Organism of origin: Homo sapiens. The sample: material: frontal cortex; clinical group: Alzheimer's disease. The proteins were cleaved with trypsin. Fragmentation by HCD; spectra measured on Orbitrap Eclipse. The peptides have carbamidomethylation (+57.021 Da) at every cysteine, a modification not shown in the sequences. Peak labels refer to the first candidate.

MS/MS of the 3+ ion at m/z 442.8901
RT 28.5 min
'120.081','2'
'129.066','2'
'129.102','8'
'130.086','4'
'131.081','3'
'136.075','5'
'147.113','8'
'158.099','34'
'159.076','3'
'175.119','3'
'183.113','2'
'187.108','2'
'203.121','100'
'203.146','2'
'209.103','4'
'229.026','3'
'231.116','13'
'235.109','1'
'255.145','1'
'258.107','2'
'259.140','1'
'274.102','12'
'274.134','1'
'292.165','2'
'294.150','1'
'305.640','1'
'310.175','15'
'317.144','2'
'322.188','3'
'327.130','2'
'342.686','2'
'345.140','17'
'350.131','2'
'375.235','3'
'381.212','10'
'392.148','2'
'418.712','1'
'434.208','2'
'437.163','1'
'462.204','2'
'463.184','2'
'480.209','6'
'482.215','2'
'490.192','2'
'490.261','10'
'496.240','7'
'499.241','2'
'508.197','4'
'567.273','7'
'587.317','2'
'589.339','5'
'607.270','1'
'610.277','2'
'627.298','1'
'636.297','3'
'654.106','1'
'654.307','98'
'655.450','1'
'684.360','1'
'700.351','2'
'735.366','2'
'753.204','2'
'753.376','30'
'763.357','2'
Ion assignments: 175.12 (y1+), 209.10 (b2+), 259.14 (y2-NH3+), 305.64 (b5++), 322.19 (b3+), 375.24 (y3+), 482.22 (b4+), 490.26 (y4+), 610.28 (b5+)
Proposed peptide: AHLCQQVDVTR
Conf.: 90%
Could also be: -
Modifications: only the fixed ones
Formula: C54H91N19O18S
Mass error: -1.9 ppm
Cleavages seen: 7 of 10
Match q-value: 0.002
Protein: Mitofusin-2 (MFN2, O95140)
Residues: 697-707
Termini: one end was not made by the enzyme